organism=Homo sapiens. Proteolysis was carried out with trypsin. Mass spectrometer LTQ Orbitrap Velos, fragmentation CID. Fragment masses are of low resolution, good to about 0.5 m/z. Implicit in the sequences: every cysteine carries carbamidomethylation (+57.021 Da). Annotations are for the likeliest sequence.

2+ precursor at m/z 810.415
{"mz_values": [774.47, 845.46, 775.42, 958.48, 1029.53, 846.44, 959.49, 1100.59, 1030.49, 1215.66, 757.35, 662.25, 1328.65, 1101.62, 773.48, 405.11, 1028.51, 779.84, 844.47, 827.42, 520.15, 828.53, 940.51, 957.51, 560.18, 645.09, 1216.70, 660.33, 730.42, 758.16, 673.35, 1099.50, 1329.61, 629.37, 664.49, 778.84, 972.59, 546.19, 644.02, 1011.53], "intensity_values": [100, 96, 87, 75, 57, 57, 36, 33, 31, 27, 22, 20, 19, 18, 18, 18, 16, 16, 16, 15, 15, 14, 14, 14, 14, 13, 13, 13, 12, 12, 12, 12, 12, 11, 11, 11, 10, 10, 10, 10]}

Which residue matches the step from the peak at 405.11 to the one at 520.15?
The gap amounts to 115.04; the matching residue is aspartate (D) at residue mass 115.03.

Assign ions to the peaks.
560.18 is y5, 673.35 is y6 +L, 774.47 is y7 +T, 845.46 is y8 +A, 958.48 is y9 +L, 1029.53 is y10 +A, 1100.59 is y11 +A, 1215.66 is y12 +D, 1328.65 is y13 +L, 730.42 is y14++ +M, 405.11 is b3 +CML, 520.15 is b4 +D, 662.25 is b6 +AA, 827.42 is y8-H2O, 940.51 is y9-H2O, 1011.53 is y10-H2O, 757.35 is b7-H2O or y7-NH3, 959.49 is y9 M+1, 1030.49 is y10 M+1, 1101.62 is y11 M+1, 1216.70 is y12 M+1, 1329.61 is y13 M+1

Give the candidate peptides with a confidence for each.
CMLDAALATLNTHGK(+4.03) (confidence 99%)

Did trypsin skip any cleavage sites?
No, none.

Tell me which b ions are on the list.
b3, b4 and b6.